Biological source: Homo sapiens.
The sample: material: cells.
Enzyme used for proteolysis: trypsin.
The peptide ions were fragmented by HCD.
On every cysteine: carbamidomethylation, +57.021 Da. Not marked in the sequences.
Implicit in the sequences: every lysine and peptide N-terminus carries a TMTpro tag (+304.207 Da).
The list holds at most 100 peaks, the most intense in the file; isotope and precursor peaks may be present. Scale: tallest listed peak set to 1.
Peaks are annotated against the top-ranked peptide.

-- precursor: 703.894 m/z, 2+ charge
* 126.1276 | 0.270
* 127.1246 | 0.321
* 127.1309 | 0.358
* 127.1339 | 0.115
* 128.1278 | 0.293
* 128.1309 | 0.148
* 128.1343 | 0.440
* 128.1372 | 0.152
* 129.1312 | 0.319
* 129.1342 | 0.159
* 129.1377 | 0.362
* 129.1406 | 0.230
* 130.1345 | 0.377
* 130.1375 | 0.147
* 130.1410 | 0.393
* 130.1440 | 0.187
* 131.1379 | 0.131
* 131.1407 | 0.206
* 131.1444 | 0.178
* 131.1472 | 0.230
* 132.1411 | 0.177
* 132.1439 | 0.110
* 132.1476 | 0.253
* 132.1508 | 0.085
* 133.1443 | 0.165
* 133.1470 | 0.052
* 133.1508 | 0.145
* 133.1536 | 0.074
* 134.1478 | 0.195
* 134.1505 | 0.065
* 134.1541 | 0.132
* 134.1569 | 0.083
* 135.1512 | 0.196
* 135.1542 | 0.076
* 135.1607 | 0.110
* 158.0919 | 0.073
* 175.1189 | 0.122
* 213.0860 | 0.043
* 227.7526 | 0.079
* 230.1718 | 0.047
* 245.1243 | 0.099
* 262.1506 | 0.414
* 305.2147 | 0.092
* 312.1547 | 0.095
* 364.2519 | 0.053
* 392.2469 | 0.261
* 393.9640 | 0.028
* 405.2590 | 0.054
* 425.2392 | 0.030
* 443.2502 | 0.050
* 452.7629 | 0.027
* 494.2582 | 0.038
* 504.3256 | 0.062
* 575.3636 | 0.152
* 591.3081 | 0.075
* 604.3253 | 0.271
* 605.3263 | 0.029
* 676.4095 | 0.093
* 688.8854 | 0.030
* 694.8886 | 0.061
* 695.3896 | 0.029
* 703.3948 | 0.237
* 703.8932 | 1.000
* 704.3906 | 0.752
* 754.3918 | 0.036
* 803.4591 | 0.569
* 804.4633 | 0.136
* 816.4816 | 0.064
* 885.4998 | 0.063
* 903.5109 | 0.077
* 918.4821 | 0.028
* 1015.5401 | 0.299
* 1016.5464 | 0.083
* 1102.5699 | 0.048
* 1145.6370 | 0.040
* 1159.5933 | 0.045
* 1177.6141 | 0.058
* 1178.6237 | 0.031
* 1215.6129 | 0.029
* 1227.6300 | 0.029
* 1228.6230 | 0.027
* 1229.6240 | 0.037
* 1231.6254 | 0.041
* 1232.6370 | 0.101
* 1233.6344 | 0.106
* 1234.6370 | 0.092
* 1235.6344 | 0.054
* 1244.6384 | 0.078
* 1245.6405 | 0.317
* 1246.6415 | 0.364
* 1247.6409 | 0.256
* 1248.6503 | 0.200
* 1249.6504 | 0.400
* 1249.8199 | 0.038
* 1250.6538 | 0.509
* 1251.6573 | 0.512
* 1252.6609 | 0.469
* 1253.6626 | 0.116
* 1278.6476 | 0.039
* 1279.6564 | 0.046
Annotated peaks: 175.1189 (y1); 262.1506 (y2); 591.3081 (y5); 803.4591 (y7); 918.4821 (y8); 1015.5401 (y9); 392.2469 (b1); 604.3253 (b3); 816.4816 (b5); 903.5109 (b6); 1145.6370 (b8); 158.0919 (y1-NH3); 245.1243 (y2-NH3); 885.4998 (b6-H2O); 364.2519 (a1); 694.8886 (p-H2O 2+); 703.8932 (p 2+); 312.1547 (int. PDV); 425.2392 (int. PDVL); 443.2502 (int. LSLE); 305.2147 (intact tag); 126.1276 (reporter); 127.1246 (reporter); 127.1309 (reporter); 127.1339 (reporter); 128.1278 (reporter); 128.1309 (reporter); 128.1343 (reporter); 128.1372 (reporter); 129.1312 (reporter); 129.1342 (reporter); 129.1377 (reporter); 129.1406 (reporter); 130.1345 (reporter); 130.1375 (reporter); 130.1410 (reporter); 130.1440 (reporter); 131.1379 (reporter); 131.1407 (reporter); 131.1444 (reporter); 131.1472 (reporter); 132.1411 (reporter); 132.1439 (reporter); 132.1476 (reporter); 132.1508 (reporter); 133.1443 (reporter); 133.1470 (reporter); 133.1508 (reporter); 133.1536 (reporter); 134.1478 (reporter); 134.1505 (reporter); 134.1541 (reporter); 134.1569 (reporter); 135.1512 (reporter); 135.1542 (reporter); 135.1607 (reporter); 605.3263 (b3 13C); 695.3896 (p-H2O 2+ 13C); 704.3906 (p 2+ 13C); 804.4633 (y7 13C); 1016.5464 (y9 13C)
Shortlist:
- SPDVLSLESR, 0.99
Mods: only the fixed ones
Backbone bonds with an ion: 7 of 9
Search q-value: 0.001
From protein: Centrosomal protein of 135 kDa (CEP135, Q66GS9)
Residues: 253-262
Precursor neutral mass: 1405.773 Da